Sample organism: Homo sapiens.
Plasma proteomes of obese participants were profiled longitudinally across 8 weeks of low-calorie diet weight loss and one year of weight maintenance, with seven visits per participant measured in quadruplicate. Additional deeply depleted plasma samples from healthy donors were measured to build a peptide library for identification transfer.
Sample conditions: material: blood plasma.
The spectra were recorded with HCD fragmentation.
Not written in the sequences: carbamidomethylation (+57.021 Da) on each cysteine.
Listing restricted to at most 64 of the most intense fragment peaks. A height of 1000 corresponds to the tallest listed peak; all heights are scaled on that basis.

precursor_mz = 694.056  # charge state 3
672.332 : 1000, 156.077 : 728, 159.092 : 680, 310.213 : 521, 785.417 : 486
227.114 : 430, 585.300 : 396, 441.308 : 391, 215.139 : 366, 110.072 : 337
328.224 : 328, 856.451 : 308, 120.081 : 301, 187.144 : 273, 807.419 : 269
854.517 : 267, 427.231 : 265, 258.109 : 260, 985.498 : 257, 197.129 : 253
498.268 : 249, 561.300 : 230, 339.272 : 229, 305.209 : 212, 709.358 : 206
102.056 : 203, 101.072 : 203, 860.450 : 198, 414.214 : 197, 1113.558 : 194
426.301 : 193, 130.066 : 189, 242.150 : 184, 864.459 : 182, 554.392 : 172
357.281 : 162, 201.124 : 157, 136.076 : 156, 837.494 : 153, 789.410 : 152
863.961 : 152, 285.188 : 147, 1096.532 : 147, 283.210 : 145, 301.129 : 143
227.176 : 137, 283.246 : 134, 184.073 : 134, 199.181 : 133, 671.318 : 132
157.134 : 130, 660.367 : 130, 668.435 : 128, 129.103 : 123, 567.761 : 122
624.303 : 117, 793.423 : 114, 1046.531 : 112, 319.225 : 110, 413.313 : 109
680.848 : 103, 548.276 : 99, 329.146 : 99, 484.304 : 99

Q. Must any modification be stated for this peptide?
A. No, there is none to report.

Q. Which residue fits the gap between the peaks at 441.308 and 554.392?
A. With a residue mass of 113.084, leucine or isoleucine (L/I) matches the gap of 113.084.

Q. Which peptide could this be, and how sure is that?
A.
  ITLIINWLQEALSSASLAH	0.99

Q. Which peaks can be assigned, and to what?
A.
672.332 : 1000 y7, 156.077 : 728 y1, 159.092 : 680 W immonium, 310.213 : 521 b3-H2O, 785.417 : 486 y8
227.114 : 430 y2, 585.300 : 396 y6, 441.308 : 391 b4, 215.139 : 366 b2, 110.072 : 337 H immonium
328.224 : 328 b3, 856.451 : 308 y9, 120.081 : 301 unknown, 187.144 : 273 a2, 807.419 : 269 unknown
854.517 : 267 b7, 427.231 : 265 y4, 258.109 : 260 int(QE), 985.498 : 257 y10, 197.129 : 253 b2-H2O
498.268 : 249 y5, 561.300 : 230 unknown, 339.272 : 229 unknown, 305.209 : 212 unknown, 709.358 : 206 unknown
102.056 : 203 E immonium, 101.072 : 203 Q immonium, 860.450 : 198 unknown, 414.214 : 197 int(INW), 1113.558 : 194 y11
426.301 : 193 unknown, 130.066 : 189 unknown, 242.150 : 184 int(LQ), 864.459 : 182 unknown, 554.392 : 172 b5
357.281 : 162 unknown, 201.124 : 157 int(LS), 136.076 : 156 unknown, 837.494 : 153 b7-NH3, 789.410 : 152 unknown
863.961 : 152 unknown, 285.188 : 147 unknown, 1096.532 : 147 y11-NH3, 283.210 : 145 unknown, 301.129 : 143 int(NW)
227.176 : 137 int(LI), 283.246 : 134 unknown, 184.073 : 134 unknown, 199.181 : 133 int(LI-CO), 671.318 : 132 unknown
157.134 : 130 unknown, 660.367 : 130 unknown, 668.435 : 128 b6, 129.103 : 123 unknown, 567.761 : 122 unknown
624.303 : 117 unknown, 793.423 : 114 unknown, 1046.531 : 112 unknown, 319.225 : 110 unknown, 413.313 : 109 a4
680.848 : 103 unknown, 548.276 : 99 y11-H2O^2, 329.146 : 99 int(QEA), 484.304 : 99 unknown

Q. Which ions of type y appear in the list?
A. y1, y2, y4, y5, y6, y7, y8, y9, y10 and y11.

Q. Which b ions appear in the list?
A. b2, b3, b4, b5, b6 and b7.